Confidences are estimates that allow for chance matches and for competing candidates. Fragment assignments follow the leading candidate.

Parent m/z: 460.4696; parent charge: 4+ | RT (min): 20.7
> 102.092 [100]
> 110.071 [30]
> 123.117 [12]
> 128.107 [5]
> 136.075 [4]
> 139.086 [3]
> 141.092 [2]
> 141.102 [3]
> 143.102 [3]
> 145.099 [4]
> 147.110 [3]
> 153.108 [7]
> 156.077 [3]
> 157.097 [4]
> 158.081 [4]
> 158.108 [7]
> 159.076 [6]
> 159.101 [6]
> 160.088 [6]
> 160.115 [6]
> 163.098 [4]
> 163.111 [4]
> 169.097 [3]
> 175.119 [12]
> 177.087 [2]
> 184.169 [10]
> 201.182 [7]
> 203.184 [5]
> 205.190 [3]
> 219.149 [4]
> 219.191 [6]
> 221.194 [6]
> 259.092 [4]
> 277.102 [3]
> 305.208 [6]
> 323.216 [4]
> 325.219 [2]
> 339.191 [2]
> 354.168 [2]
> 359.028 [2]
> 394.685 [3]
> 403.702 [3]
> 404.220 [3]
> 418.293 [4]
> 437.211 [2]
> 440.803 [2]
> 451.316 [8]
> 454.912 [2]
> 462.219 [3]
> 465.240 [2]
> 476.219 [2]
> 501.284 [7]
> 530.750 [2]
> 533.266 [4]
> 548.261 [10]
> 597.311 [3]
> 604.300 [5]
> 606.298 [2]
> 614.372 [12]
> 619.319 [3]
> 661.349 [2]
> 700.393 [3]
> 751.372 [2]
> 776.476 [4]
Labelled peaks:
mz,ion
175.119,y1
404.220,y4
533.266,y5
604.300,y6
751.372,y7
465.240,b1
394.685,b4²⁺
476.219,b5²⁺
110.071,imm(H)
136.075,imm(Y)
Suggested sequence: (itraq8)-C(cam)HEGYHFAEGTAR 0.99
Chemical formula: C72[13C]7H115N24[15N]O24S
Mass error: +1.1 ppm
Share of listed intensity explained: 17%
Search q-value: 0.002
Precursor neutral mass: 1837.849 Da

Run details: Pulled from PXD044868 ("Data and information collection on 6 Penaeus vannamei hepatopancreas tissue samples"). The biological source of the sample is Penaeus vannamei. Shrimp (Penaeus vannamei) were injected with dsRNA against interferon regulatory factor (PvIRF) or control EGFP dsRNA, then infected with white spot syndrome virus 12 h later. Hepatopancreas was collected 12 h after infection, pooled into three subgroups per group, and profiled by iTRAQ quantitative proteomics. Experimental condition: material: hepatopancreas; treatment: white spot syndrome virus infection; time: 12 h post infection. The digest was prepared with trypsin. Tandem mass spectra were obtained on Q Exactive HF.